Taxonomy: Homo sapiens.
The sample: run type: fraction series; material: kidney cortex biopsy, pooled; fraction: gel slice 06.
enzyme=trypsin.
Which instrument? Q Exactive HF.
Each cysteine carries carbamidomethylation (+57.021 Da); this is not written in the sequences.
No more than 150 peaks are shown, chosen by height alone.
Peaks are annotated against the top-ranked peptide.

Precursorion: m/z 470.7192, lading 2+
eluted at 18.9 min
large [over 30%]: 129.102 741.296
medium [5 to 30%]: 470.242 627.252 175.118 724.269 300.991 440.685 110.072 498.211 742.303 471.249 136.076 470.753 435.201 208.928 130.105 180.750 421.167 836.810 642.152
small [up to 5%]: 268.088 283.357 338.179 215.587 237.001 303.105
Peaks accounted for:
mz,ion
175.118,y1+
338.179,y2+
498.211,y3+
627.252,y4+
741.296,y5+
435.201,y6++
724.269,y5-NH3+
136.076,immonium Y
742.303,y5+ iso1
Sequence: AKNECYR (secure, 99%)
Calculated monoisotopic mass: 939.4233 Da | Mass error: +0.6 ppm | Explained intensity: 36% | Protein match: TBC1 domain family member 9B (TBC1D9B, Q66K14) | Protein positions: 285-291 | Taxon: Homo sapiens | Neutral mass: 939.424 Da | Order not shown by the fragments: none